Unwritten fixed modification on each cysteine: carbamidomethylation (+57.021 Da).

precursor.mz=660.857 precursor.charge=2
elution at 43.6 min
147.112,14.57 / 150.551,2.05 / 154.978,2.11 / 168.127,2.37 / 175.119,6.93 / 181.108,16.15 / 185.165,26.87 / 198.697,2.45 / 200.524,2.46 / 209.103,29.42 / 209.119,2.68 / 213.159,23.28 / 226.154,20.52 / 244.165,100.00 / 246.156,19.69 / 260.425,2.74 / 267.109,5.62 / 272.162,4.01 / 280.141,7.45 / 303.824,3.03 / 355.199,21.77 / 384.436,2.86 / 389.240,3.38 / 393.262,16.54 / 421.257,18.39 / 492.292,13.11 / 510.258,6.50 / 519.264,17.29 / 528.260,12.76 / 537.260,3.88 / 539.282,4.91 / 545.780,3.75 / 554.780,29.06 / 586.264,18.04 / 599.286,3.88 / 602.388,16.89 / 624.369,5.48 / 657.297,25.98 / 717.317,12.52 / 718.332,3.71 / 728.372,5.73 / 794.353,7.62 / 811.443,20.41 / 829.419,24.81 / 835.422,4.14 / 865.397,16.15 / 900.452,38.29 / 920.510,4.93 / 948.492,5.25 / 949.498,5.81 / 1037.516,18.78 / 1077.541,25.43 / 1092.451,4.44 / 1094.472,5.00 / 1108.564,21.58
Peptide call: IVAHATFAHEPK [99%]
PTMs: none
Elemental formula: C61H93N17O16
Intensity explained: 73%
Bond coverage: 9 of 11
Taxon: Bdellovibrio bacteriovorus
Observed mass: 1319.699 Da
Order taken from the database: I1-V2, F7-A8
Annotation:
y1: 147.112
internal-AH-28: 181.108
a2: 185.165
internal-AH: 209.103
b2: 213.159
y2-18: 226.154
y2: 244.165
internal-HE: 267.109
internal-AHA: 280.141
y3-18: 355.199
a4: 393.262
b4: 421.257
b5: 492.292
y4: 510.258
y9(2+): 519.264
b10(2+): 539.282
y10-18(2+): 545.780
y10(2+): 554.780
y6: 728.372
b8: 811.443
y7: 829.419
y8: 900.452
a9: 920.510
b9: 948.492
b9+i: 949.498
y9: 1037.516
b10: 1077.541
y10: 1108.564

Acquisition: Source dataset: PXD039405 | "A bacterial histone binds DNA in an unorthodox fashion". The digestion used trypsin. The fragments were produced by HCD.